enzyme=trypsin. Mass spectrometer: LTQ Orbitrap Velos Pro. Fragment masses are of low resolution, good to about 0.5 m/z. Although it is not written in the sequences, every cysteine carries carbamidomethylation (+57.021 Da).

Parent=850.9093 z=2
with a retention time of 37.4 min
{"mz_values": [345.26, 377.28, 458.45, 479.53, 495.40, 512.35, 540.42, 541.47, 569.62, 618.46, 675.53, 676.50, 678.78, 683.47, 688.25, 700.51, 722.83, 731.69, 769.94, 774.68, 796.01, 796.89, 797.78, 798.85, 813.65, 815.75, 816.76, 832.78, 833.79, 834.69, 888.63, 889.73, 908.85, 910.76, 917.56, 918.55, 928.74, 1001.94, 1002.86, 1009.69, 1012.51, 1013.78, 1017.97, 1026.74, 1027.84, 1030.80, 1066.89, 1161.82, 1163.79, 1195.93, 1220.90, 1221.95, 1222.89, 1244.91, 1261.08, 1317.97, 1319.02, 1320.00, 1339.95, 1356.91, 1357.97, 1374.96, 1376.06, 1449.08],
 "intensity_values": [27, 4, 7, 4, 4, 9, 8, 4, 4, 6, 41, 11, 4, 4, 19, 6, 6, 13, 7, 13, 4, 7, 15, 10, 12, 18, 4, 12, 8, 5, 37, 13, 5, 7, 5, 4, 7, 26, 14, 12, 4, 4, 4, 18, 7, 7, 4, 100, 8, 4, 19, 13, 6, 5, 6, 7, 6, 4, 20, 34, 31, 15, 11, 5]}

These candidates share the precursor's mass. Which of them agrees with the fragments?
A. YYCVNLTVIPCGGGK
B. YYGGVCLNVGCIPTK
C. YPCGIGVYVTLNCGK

Result: B, YYGGVCLNVGCIPTK.

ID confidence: 0.99
Peak identities:
1161.82: y10
675.53: y6
888.63: y8
1356.91: b12
1357.97: b12 iso1
345.26: y3
1001.94: y9
1339.95: b12-NH3
688.25: y13 2+
1026.74: b9
1374.96: y13
1002.86: y9 iso1
889.73: y8 iso1
774.68: y7
813.65: b7
1009.69: b9-NH3
676.50: y6 iso1
1376.06: y13 iso1
512.35: a5
540.42: b5
1317.97: y12
458.45: y4
1027.84: b9 iso1
910.76: b8-NH3
700.51: b6
618.46: y5
1261.08: y11
1319.02: y12 iso1